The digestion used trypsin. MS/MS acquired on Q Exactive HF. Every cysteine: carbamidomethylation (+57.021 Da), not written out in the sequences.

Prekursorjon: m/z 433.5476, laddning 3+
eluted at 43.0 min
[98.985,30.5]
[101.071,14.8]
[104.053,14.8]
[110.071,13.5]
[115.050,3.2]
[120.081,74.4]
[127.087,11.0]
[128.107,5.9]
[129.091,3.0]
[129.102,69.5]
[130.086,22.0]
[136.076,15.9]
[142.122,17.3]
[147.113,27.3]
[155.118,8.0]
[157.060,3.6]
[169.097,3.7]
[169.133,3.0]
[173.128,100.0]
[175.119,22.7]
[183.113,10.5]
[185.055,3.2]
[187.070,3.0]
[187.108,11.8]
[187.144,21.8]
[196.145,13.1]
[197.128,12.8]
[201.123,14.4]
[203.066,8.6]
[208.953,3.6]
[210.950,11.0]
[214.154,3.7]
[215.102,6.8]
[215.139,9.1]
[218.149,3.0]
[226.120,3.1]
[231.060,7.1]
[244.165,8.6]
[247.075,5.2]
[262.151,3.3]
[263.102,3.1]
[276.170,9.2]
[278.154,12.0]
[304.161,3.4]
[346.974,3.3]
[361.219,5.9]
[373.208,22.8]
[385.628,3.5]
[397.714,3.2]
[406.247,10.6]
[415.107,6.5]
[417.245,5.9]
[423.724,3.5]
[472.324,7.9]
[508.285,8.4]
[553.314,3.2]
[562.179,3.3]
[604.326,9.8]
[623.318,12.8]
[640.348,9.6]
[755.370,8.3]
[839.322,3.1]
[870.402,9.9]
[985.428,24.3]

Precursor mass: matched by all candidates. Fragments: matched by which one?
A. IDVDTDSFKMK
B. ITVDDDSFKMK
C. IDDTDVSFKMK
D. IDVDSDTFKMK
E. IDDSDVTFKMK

B
A count of matched b and y ions gives 6 for A, 9 for B, 5 for C, 4 for D and 4 for E.

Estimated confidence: near certain
Peaks accounted for: Imm-M = 104.053, Imm-F = 120.081, y1-H2O = 129.102, y1-NH3 = 130.086, y1 = 147.113, a2 = 187.144, b2-H2O = 197.128, b2 = 215.139, y2 = 278.154, y3 = 406.247, y4 = 553.314, y5-NH3 = 623.318, y5 = 640.348, y6 = 755.370, y7 = 870.402, y8 = 985.428